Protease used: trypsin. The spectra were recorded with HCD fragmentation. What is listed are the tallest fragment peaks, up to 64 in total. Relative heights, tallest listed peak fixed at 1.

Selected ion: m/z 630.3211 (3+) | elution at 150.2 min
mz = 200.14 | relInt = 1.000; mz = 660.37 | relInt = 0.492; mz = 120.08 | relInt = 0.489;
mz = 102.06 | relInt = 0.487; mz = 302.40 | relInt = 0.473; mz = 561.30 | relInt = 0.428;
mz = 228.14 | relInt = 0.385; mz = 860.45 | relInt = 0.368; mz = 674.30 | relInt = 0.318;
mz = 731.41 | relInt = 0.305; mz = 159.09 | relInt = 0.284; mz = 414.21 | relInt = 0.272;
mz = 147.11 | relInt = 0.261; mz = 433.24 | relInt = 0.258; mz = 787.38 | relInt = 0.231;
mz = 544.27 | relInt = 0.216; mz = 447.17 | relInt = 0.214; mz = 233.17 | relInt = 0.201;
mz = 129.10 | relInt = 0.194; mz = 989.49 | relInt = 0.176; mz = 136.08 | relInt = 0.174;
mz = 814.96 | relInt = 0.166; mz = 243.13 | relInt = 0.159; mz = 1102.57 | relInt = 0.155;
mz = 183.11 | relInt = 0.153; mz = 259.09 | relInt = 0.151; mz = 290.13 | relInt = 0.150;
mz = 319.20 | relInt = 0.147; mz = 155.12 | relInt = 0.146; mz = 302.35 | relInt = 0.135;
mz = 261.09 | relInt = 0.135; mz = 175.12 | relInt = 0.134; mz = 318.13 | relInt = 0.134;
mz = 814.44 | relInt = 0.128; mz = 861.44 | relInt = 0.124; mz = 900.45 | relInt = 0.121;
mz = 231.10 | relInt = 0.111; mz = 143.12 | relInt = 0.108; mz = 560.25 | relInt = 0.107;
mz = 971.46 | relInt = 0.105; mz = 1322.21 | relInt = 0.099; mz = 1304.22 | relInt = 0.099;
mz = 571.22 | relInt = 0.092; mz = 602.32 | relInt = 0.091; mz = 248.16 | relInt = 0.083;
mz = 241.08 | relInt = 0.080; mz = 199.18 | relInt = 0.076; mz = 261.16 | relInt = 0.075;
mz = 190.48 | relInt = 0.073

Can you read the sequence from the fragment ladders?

Given a precursor m/z of 630.3211 and a charge of 3+, the neutral mass equals 1887.941 Da.

y ions: C-terminus first, starting mass water plus a proton (19.018):
y1 147.11: +128.09 = K
y2 248.16: +101.05 = T
y3 319.20: +71.04 = A
y4 433.24: +114.04 = N
y5 561.30: +128.06 = Q
y6 660.37: +99.07 = V
y7 731.41: +71.04 = A
y8 860.45: +129.04 = E
y9 989.49: +129.04 = E
y10 1102.57: +113.08 = L/I
From the last y ion up to MH+: 786.38 = residues not identified by this step

b ladder, starting at 1.007 for a proton, read from the N-terminus:
b2 228.14: +227.13 = possibly A + R, or L/I + N, or Q + V
b3 414.21: +186.07 = W
b5 674.30: +260.09 = possibly E + M
b6 787.38: +113.08 = L/I
b7 900.45: +113.07 = L/I

Combined: [227.13]W[260.09]LLEEAVQNATK. These steps give only the mass of each gap. Leu and Ile weigh the same, so both are written L.

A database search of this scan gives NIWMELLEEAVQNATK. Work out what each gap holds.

NI weighs 227.127, for the gap of 227.13.
ME weighs 260.083, for the gap of 260.09.
Whole peptide: calculated 1887.940 Da, measured 1887.941.

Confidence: 0.99
Annotated peaks: 102.06 [E immonium] | 129.10 [y1-18] | 147.11 [y1] | 159.09 [W immonium] | 200.14 [a2] | 228.14 [b2] | 231.10 [int(EE-28)] | 241.08 [int(EE-18)] | 243.13 [int(EL)] | 248.16 [y2] | 259.09 [int(EE)] | 261.09 [int(ME)] | 290.13 [int(WM-28)] | 318.13 [int(WM)] | 319.20 [y3] | 414.21 [b3] | 433.24 [y4] | 447.17 [int(WME)] | 544.27 [y5-17] | 560.25 [int(IWME)] | 561.30 [y5] | 660.37 [y6] | 674.30 [b5] | 731.41 [y7] | 787.38 [b6] | 860.45 [y8] | 861.44 [y8 iso1] | 900.45 [b7] | 971.46 [y9-18] | 989.49 [y9] | 1102.57 [y10]